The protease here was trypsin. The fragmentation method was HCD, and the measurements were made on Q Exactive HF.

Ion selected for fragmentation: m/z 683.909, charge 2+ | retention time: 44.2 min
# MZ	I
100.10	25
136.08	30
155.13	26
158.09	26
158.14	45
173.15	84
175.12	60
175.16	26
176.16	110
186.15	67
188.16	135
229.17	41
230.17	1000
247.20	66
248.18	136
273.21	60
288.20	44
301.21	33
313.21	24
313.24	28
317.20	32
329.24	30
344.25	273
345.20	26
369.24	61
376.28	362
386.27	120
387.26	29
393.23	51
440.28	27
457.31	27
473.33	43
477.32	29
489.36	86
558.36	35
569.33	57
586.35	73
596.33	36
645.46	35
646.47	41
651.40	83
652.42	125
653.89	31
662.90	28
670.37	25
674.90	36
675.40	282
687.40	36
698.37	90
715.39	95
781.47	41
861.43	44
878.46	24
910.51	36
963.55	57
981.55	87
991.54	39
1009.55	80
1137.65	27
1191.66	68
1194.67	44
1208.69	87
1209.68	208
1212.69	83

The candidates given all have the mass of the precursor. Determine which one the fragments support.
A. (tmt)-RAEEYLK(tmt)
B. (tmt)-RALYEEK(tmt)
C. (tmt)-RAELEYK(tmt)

Option A. Matches among the b and y ions: 12 for A, 6 for B and 8 for C.

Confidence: 0.99
Peak identities: 136.08: imm Y; 230.17: whole tag; 376.28: y1; 386.27: b1; 440.28: b2-NH3; 457.31: b2; 489.36: y2; 558.36: a3; 569.33: b3-NH3; 586.35: b3; 652.42: y3; 674.90: parent-H2O²⁺; 675.40: parent-NH3²⁺; 687.40: a4; 698.37: b4-NH3; 715.39: b4; 781.47: y4; 861.43: b5-NH3; 878.46: b5; 910.51: y5; 963.55: a6; 981.55: y6; 991.54: b6